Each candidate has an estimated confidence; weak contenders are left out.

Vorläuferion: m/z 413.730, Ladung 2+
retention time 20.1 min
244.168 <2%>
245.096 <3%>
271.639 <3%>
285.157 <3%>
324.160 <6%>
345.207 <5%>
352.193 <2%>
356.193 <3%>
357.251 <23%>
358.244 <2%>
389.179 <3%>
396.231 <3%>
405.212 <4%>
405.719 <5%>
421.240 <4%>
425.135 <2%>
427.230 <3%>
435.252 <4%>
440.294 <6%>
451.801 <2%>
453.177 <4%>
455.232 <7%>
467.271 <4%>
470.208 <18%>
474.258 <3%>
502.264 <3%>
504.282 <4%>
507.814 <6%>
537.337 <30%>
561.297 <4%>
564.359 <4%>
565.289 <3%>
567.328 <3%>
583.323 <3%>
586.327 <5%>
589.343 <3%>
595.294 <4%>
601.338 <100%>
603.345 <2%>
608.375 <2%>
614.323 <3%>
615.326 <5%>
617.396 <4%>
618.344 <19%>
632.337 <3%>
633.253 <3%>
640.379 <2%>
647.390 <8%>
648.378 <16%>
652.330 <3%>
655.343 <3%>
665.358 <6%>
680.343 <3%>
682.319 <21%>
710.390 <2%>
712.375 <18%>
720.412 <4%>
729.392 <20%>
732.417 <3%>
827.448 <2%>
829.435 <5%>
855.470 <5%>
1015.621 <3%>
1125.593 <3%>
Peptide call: PQPM(+15.99)PIK
Estimated confidence: 98%
Modifications: oxidation on M4
Calculated mass: 825.4419 Da
Share of listed intensity explained: 50%
Backbone bonds with an ion: 5 of 6
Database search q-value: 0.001
Protein: Rabphilin-3A (Rph3a, P47708)
Species: Mus musculus
Specificity: one end was not made by the enzyme
Order taken from the database: P5-I6
Peak annotations: 357.251 = y3, 504.282 = y4, 601.338 = y5, 729.392 = y6, 470.208 = b4, 680.343 = b6, 537.337 = y5-CH4SO, 712.375 = y6-NH3, 453.177 = b4-NH3, 405.212 = p-NH3²⁺, 245.096 = int. PM(+15.99), 455.232 = int. PM(+15.99)PI

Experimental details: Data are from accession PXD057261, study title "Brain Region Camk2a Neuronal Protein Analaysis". Organism: Mus musculus. Recorded for this sample: extract: BONCAT-labelled protein enrichment (DBCO beads). Proteins were proteolysed with trypsin. Acquired on timsTOF Pro.